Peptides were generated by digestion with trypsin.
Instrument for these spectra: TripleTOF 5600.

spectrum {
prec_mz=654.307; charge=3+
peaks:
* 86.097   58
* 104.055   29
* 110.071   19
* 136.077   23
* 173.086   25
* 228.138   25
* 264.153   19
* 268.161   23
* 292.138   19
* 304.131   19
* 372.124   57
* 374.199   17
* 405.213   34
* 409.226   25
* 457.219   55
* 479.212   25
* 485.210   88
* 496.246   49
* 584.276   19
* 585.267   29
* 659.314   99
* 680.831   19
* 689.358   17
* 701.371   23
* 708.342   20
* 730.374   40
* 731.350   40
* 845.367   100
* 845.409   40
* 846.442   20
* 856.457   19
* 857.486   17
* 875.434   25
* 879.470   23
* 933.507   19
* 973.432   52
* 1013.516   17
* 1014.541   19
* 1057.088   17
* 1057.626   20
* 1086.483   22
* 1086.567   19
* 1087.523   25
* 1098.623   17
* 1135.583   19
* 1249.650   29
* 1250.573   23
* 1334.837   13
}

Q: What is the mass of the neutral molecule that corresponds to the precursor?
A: 1959.899 Da, where the mass equals 3 times (m/z − 1.00728).

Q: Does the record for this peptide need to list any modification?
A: Yes. To report: cyclisation to pyroglutamate on the N-terminus.

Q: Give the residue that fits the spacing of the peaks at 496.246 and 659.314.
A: A difference of 163.068 is observed; it matches tyrosine (Y), residue mass 163.063.

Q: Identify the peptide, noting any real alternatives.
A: (pyro)-QEMLVQYLQDAYSFSR - very strong, 99%

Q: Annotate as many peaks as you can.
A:
y3 409.23
y4 496.25
y5 659.31
y7 845.37
y8 973.43
b3 372.12
b4 485.21
b5 584.28
internal QYL 405.21
immonium L/I 86.10
immonium M 104.06
immonium Y 136.08

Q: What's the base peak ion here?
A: Peak at m/z 845.367, assigned y7: the last 7 residues (DAYSFSR), charge 1+.

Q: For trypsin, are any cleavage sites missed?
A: Missed cleavages: none.